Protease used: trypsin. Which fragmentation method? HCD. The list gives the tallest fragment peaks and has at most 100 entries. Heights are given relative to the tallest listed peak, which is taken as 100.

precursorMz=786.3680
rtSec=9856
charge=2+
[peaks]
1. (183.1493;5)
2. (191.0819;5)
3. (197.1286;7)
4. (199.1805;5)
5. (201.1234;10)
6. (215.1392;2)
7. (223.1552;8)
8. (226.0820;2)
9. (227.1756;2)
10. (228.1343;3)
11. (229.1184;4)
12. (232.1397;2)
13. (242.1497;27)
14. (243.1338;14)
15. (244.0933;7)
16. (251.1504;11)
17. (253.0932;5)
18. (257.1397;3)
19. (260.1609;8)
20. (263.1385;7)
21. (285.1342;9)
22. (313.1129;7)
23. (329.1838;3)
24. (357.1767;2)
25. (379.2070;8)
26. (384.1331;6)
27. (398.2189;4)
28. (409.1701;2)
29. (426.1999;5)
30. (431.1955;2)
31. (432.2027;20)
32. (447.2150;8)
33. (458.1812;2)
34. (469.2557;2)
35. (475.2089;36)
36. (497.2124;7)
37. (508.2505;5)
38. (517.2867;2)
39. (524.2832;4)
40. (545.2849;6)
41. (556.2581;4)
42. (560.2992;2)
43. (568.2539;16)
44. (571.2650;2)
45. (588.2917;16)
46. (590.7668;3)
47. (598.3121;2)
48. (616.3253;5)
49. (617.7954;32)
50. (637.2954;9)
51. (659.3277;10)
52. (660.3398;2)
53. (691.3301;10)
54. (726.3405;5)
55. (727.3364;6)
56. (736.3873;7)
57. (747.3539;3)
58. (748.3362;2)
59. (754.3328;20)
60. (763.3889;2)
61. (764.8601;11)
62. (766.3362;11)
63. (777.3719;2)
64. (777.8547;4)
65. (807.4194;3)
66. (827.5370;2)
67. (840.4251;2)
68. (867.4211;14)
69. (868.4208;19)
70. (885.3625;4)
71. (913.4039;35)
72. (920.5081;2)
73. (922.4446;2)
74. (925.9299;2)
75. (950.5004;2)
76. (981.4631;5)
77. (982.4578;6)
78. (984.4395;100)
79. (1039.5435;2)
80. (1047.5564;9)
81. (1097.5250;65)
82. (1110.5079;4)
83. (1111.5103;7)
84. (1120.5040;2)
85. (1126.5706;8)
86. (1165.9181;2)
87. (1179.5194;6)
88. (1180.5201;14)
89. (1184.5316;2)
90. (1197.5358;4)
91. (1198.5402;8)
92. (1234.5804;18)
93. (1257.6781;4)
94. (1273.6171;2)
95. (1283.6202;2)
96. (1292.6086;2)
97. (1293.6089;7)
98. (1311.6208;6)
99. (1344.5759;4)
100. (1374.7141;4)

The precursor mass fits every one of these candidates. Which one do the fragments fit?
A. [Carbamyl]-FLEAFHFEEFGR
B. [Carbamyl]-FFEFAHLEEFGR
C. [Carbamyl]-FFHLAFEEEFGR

C

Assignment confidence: secure
Assignments: b_1 (191.0819), int HL-CO (223.1552), y_2 (232.1397), int HL (251.1504), int FH-CO (257.1397), int FH (285.1342), y_3 (379.2070), int FHL (398.2189), a_3 (447.2150), int FHLA (469.2557), b_3 (475.2089), y_4 (508.2505), a_4 (560.2992), b_4 (588.2917), y_10²⁺ (617.7954), y_5 (637.2954), b_5 (659.3277), y_11²⁺ (691.3301), y_6 (766.3362), precursor-NH3²⁺ (777.8547), y_7 (913.4039), y_8 (984.4395), y_9 (1097.5250), y_10 (1234.5804)